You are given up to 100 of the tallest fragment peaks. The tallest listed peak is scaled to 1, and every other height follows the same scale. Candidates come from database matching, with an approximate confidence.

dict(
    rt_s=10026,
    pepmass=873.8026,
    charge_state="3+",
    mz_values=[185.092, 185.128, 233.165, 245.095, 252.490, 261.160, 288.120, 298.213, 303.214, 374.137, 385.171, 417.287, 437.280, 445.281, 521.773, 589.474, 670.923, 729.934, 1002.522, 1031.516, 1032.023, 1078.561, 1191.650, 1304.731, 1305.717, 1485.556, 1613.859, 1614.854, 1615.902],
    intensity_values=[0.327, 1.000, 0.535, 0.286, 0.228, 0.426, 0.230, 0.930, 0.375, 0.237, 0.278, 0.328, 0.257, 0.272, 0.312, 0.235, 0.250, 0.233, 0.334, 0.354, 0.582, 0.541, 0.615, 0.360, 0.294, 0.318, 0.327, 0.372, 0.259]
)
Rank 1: ALLFIPSEAPM[+15.9949]ELLYNQGALEKR
Confidence: strong, 90%
PTMs: oxidation on M11
Precursor mass error: +3.1 ppm
Protein: Chaperone protein HtpG (htpG, Q8KE61)
Neutral mass: 2618.386 Da
Fragment annotation: 185.092 PS internal; 185.128 b2; 233.165 LF-CO internal; 245.095 PM[+15.9949] internal; 261.160 LF internal; 288.120 SEA internal; 298.213 b3; 303.214 y2; 374.137 PM[+15.9949]E internal; 385.171 PSEA internal; 417.287 a4; 445.281 b4; 1031.516 y18^2; 1032.023 y18^2 isotope; 1078.561 y9; 1191.650 y10; 1304.731 y11; 1613.859 y14-CH4SO; 1614.854 y14-CH4SO isotope

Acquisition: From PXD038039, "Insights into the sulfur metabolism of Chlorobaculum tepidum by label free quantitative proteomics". The sample derives from Chlorobaculum tepidum TLS. Digest: trypsin. Fragmentation used: HCD.